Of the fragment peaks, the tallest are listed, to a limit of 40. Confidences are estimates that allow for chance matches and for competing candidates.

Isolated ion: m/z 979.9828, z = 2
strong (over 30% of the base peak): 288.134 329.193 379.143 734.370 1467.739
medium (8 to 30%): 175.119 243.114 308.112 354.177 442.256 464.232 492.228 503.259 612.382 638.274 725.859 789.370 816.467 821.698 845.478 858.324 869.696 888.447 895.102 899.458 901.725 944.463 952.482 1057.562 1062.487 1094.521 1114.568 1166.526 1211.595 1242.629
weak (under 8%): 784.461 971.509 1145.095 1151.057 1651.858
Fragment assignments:
175.119: y1
329.193: y3
354.177: int PQQ
379.143: b3
464.232: a4
492.228: b4
612.382: y6
725.859: y14-NH3 2+
734.370: y14 2+
944.463: y9
1114.568: y11
1242.629: y12
1467.739: y14
1651.858: y16
Candidate: FC[+57.0215]ALPQQGLC[+57.0215]GDVALPGR
Confidence in the match: 0.99
Matched intensity: 56% | Cleavages seen: 9 of 17 | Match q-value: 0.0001 | Protein: Uncharacterized protein (TGME49_220520, S8F5N7) | Taxon: Toxoplasma gondii | Observed mass: 1957.951 Da | Residues the ladder does not order: F1-C2, P5-Q6, G8-L9, C10-D12, V13-L15, P16-G17

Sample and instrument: Sample source (organism): Toxoplasma gondii ME49. Proximity-labelling proteomics in Toxoplasma gondii to map protein neighbourhoods of the inner conoid. CF5-TurboID samples were compared with cytosolic TurboID controls, and N- and C-terminal ICAT TurboID fusions were compared with matching controls, with two to three biological replicates each. Digested with trypsin.